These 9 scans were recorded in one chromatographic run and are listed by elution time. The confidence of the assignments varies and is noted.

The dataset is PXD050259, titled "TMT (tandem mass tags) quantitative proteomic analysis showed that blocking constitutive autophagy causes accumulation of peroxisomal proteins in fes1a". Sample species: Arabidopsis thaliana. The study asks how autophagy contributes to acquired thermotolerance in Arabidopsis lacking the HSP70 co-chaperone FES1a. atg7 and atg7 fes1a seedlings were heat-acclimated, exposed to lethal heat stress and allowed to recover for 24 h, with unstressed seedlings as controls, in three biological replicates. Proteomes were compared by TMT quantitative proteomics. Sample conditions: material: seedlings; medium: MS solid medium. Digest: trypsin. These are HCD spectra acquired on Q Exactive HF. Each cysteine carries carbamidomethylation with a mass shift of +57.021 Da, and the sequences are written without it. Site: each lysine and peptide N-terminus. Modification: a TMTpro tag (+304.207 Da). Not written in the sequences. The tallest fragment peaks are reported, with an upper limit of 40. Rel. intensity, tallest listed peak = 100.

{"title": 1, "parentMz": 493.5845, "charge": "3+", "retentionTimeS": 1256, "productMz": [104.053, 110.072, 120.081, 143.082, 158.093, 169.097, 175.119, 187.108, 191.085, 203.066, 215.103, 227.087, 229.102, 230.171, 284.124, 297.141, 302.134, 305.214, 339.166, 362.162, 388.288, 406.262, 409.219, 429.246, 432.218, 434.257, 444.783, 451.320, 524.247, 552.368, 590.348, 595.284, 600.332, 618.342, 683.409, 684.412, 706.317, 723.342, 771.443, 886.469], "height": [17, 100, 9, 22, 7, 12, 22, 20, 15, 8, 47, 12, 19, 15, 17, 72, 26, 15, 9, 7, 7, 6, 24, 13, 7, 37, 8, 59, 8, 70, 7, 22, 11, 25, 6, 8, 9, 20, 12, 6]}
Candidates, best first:
  EPSHQADFSR selected as M+1	0.99
Formula: C57[13C]7H97N17[15N]2O21
Theoretical neutral mass: 1476.7282 Da
Explained intensity: 38%
Observed mass: 1477.732 Da (M+1 peak)
Peak labels: 175.119 -> y1, 409.219 -> y3, 524.247 -> y4, 595.284 -> y5, 723.342 -> y6, 434.257 -> b1, 618.342 -> b3, 158.093 -> y1-NH3, 706.317 -> y6-NH3, 600.332 -> b3-H2O, 406.262 -> a1, 590.348 -> a3, 110.072 -> immonium H, 120.081 -> immonium F, 305.214 -> tag ion

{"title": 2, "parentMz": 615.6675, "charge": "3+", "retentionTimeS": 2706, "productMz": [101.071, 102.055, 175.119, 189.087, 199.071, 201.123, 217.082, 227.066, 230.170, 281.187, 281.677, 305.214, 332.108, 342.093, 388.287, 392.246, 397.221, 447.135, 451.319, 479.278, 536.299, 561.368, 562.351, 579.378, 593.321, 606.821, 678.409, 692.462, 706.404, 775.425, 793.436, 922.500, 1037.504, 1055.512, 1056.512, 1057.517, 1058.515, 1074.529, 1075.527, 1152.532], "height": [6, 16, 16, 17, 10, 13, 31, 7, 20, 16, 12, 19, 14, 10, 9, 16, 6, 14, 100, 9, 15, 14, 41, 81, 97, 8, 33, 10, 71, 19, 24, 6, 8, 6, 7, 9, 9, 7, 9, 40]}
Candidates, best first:
  SSGGLSEDDIQK selected as M+1	0.99
Formula: C65[13C]14H132N16[15N]4O29
Theoretical neutral mass: 1842.9820 Da
Explained intensity: 84%
Observed mass: 1843.981 Da (M+1 peak)
Peak labels: 451.319 -> y1, 579.378 -> y2, 692.462 -> y3, 392.246 -> b1, 479.278 -> b2, 536.299 -> b3, 593.321 -> b4, 706.404 -> b5, 793.436 -> b6, 1037.504 -> b8, 1152.532 -> b9, 561.368 -> y2-H2O, 562.351 -> y2-NH3, 281.677 -> y2-NH3++, 775.425 -> b6-H2O, 678.409 -> a5, 922.500 -> p++, 189.087 -> int. SE-CO, 199.071 -> int. SE-H2O, 201.123 -> int. LS, 217.082 -> int. SE, 332.108 -> int. SED, 447.135 -> int. SEDD, 101.071 -> immonium Q, 102.055 -> immonium E, 305.214 -> tag ion

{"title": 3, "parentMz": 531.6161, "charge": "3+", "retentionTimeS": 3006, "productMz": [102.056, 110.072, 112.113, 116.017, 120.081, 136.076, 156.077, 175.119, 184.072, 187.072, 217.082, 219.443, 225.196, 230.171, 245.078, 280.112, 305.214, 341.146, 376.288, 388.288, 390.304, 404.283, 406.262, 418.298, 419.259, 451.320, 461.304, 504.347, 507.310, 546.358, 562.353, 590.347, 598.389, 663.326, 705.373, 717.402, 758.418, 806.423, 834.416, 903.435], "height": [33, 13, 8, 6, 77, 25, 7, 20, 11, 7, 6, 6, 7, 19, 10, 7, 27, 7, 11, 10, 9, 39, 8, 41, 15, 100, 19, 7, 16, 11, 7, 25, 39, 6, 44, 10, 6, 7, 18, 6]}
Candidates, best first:
  VGEDECFK selected as M+1	0.99
Formula: C57[13C]14H112N12[15N]4O22S
Theoretical neutral mass: 1590.8209 Da
Explained intensity: 63%
Observed mass: 1591.826 Da (M+1 peak)
Peak labels: 451.320 -> y1, 598.389 -> y2, 758.418 -> y3, 404.283 -> b1, 461.304 -> b2, 590.347 -> b3, 705.373 -> b4, 834.416 -> b5, 376.288 -> a1, 562.353 -> a3, 806.423 -> a5, 187.072 -> int. GE, 217.082 -> int. ED-CO, 245.078 -> int. ED, 102.056 -> immonium E, 120.081 -> immonium F, 305.214 -> tag ion

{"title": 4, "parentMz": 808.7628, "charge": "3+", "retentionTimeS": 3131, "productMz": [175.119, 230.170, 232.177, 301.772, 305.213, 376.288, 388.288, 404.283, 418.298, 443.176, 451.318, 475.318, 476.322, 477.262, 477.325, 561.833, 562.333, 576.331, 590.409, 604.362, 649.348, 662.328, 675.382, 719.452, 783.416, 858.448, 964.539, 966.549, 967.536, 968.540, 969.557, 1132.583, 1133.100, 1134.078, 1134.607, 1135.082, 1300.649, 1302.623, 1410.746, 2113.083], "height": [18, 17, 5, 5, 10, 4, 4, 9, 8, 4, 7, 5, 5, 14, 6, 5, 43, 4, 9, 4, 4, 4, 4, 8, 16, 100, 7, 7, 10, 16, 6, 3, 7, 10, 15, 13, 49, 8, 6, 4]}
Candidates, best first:
  GDVKDPETDPVVQMER selected as M+1	0.90
Formula: C91[13C]14H173N23[15N]4O35S
Theoretical neutral mass: 2422.2659 Da
Explained intensity: 45%
Observed mass: 2423.267 Da (M+1 peak)
Peak labels: 175.119 -> y1, 662.328 -> y5, 858.448 -> y7, 477.262 -> b2, 576.331 -> b3, 562.333 -> b5++, 675.382 -> b7++, 783.416 -> b9++, 443.176 -> int. DPET, 305.213 -> tag ion

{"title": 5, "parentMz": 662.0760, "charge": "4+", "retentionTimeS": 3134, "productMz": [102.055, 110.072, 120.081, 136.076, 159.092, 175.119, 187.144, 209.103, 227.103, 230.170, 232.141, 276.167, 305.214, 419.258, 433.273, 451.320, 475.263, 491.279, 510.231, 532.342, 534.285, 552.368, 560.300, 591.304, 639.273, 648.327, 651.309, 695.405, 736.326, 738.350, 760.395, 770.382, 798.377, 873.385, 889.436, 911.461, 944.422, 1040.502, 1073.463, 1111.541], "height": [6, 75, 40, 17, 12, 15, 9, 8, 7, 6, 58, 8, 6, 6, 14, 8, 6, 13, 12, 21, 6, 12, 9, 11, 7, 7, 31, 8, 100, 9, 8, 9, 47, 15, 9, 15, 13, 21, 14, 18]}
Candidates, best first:
  GGN[Deamidated]GGNQWDDLADHDHVTK	0.80
  anything else	0.20
Observed mass: 2644.275 Da
Peak labels: 451.320 -> y1, 552.368 -> y2, 419.258 -> b2, 534.285 -> b3, 591.304 -> b4, 648.327 -> b5, 110.072 -> immonium H, 159.092 -> immonium W, 305.214 -> tag ion

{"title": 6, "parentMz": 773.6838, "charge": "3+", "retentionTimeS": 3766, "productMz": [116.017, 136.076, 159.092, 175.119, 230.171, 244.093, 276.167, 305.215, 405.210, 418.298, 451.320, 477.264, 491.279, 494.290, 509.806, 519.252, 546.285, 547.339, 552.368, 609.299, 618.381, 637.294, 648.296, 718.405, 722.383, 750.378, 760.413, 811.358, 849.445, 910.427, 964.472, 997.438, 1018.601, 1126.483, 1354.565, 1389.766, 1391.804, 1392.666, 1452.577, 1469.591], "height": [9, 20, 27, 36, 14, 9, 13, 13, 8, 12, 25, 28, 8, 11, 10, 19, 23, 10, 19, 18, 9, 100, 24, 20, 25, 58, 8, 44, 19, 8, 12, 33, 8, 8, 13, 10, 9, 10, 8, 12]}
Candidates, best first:
  GDCIVDGGNEWYENTER selected as M+1	0.99
Formula: C91[13C]7H145N25[15N]2O36S
Theoretical neutral mass: 2317.0242 Da
Explained intensity: 69%
Source protein: 6-phosphogluconate dehydrogenase, decarboxylating 2 (PGD2, Q9FWA3)
Observed mass: 2318.030 Da (M+1 peak)
Peak labels: 175.119 -> y1, 405.210 -> y3, 519.252 -> y4, 648.296 -> y5, 811.358 -> y6, 997.438 -> y7, 1126.483 -> y8, 1354.565 -> y11, 1469.591 -> y12, 477.264 -> b2, 637.294 -> b3, 750.378 -> b4, 849.445 -> b5, 964.472 -> b6, 1452.577 -> y12-NH3, 609.299 -> a3, 722.383 -> a4, 244.093 -> int. NE, 136.076 -> immonium Y, 159.092 -> immonium W, 305.215 -> tag ion

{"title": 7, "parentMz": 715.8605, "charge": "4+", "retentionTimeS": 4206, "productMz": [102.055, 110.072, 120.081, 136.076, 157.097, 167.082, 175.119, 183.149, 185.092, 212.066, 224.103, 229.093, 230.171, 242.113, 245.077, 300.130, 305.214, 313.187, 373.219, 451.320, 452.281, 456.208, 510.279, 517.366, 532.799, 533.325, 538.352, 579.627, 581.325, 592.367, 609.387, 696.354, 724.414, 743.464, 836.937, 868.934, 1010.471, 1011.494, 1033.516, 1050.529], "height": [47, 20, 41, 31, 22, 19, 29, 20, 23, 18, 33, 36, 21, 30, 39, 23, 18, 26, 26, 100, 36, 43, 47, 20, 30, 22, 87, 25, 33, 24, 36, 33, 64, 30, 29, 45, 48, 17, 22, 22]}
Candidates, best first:
  FEDQEGLPPIM[Oxidation]TSLEVQDHPTR selected as M+1	0.90
Formula: C118[13C]7H196N30[15N]2O42S
Theoretical neutral mass: 2858.4081 Da
Explained intensity: 36%
Observed mass: 2859.413 Da (M+1 peak)
Peak labels: 175.119 -> y1, 373.219 -> y3, 510.279 -> y4, 868.934 -> y15++, 579.627 -> y15+++, 452.281 -> b1, 581.325 -> b2, 696.354 -> b3, 1010.471 -> b6, 836.937 -> y15-CH4SO++, 102.055 -> immonium E, 110.072 -> immonium H, 120.081 -> immonium F, 305.214 -> tag ion

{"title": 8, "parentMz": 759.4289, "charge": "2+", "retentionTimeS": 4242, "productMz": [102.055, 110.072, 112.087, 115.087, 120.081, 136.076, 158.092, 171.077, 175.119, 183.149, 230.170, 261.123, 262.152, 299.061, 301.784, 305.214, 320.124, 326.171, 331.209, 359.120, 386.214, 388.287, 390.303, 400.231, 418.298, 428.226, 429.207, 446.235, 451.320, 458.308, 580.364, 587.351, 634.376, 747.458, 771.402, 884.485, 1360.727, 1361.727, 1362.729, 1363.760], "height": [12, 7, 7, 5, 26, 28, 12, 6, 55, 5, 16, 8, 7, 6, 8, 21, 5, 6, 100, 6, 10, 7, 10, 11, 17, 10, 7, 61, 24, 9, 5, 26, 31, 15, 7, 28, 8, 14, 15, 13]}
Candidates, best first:
  ITDLPLDN[Deamidated]GVR	0.99
Formula: C60[13C]7H113N15[15N]2O22
Theoretical neutral mass: 1516.8422 Da
Explained intensity: 58%
Source protein: Coronatine-insensitive protein 1 (COI1, O04197)
Observed mass: 1516.843 Da
Peak labels: 175.119 -> y1, 331.209 -> y3, 446.235 -> y4, 771.402 -> y7, 884.485 -> y8, 418.298 -> b1, 634.376 -> b3, 747.458 -> b4, 158.092 -> y1-NH3, 428.226 -> y4-H2O, 429.207 -> y4-NH3, 390.303 -> a1, 326.171 -> int. DLP, 112.087 -> immonium R-NH3, 305.214 -> tag ion

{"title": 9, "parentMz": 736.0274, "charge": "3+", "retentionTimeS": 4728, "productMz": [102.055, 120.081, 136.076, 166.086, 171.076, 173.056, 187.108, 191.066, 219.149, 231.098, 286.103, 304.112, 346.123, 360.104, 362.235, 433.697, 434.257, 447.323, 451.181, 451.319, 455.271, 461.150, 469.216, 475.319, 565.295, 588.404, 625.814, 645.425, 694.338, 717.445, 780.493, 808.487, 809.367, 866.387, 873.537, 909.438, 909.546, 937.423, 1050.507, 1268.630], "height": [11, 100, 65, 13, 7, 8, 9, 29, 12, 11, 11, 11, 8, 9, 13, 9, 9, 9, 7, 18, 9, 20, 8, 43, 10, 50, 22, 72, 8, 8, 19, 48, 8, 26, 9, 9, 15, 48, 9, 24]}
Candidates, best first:
  GILGYTEDDVVSTDFVGD	0.90
Formula: C91[13C]7H149N19[15N]2O36
Theoretical neutral mass: 2205.0650 Da
Explained intensity: 69%
Observed mass: 2205.060 Da
Peak labels: 191.066 -> y2, 362.235 -> b1, 475.319 -> b2, 588.404 -> b3, 645.425 -> b4, 808.487 -> b5, 1268.630 -> b9, 173.056 -> y2-H2O, 447.323 -> a2, 780.493 -> a5, 187.108 -> int. VS, 231.098 -> int. TE, 286.103 -> int. STD-H2O, 304.112 -> int. STD, 346.123 -> int. TED, 360.104 -> int. EDD, 451.181 -> int. GYTE, 461.150 -> int. TEDD, 102.055 -> immonium E, 120.081 -> immonium F, 136.076 -> immonium Y